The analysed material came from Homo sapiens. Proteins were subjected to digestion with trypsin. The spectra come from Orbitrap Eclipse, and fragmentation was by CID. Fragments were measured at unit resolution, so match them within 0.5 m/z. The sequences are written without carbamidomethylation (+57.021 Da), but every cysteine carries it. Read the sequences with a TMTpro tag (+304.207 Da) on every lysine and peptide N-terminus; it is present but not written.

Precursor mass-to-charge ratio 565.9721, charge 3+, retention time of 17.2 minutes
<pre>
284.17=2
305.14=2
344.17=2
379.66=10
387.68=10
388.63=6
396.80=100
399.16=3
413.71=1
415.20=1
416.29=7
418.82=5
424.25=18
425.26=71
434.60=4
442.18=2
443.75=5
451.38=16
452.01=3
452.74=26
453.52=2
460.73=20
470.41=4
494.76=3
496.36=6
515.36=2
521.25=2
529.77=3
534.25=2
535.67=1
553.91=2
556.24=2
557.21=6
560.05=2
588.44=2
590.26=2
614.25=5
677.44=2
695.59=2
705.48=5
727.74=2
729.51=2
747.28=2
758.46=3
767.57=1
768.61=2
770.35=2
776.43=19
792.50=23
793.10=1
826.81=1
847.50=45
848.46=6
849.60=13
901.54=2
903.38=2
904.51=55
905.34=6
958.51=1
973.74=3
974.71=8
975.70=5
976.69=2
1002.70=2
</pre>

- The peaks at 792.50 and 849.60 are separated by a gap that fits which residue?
  A difference of 57.10 is observed; it matches glycine (G), residue mass 57.02.

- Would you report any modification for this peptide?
  No reportable modification.

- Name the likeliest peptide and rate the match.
  ESPSAAGPEDK
Est. probability: 99%
Alternative assignments: none in contention

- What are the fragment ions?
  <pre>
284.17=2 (?)
305.14=2 (?)
344.17=2 (?)
379.66=10 (b5-H2O++)
387.68=10 (?)
388.63=6 (?)
396.80=100 (y4++)
399.16=3 (?)
413.71=1 (?)
415.20=1 (?)
416.29=7 (?)
418.82=5 (?)
424.25=18 (b6++)
425.26=71 (y5++)
434.60=4 (?)
442.18=2 (?)
443.75=5 (b7-H2O++)
451.38=16 (y1)
452.01=3 (?)
452.74=26 (b7++)
453.52=2 (?)
460.73=20 (y6++)
470.41=4 (?)
494.76=3 (?)
496.36=6 (y7++)
515.36=2 (?)
521.25=2 (?)
529.77=3 (?)
534.25=2 (?)
535.67=1 (?)
553.91=2 (?)
556.24=2 (?)
557.21=6 (?)
560.05=2 (?)
588.44=2 (y9++)
590.26=2 (?)
614.25=5 (?)
677.44=2 (?)
695.59=2 (?)
705.48=5 (b4)
727.74=2 (?)
729.51=2 (?)
747.28=2 (?)
758.46=3 (b5-H2O)
767.57=1 (?)
768.61=2 (?)
770.35=2 (?)
776.43=19 (b5)
792.50=23 (y4)
793.10=1 (?)
826.81=1 (?)
847.50=45 (b6)
848.46=6 (b6 isotope)
849.60=13 (y5)
901.54=2 (?)
903.38=2 (?)
904.51=55 (b7)
905.34=6 (b7 isotope)
958.51=1 (?)
973.74=3 (?)
974.71=8 (?)
975.70=5 (?)
976.69=2 (?)
1002.70=2 (?)
</pre>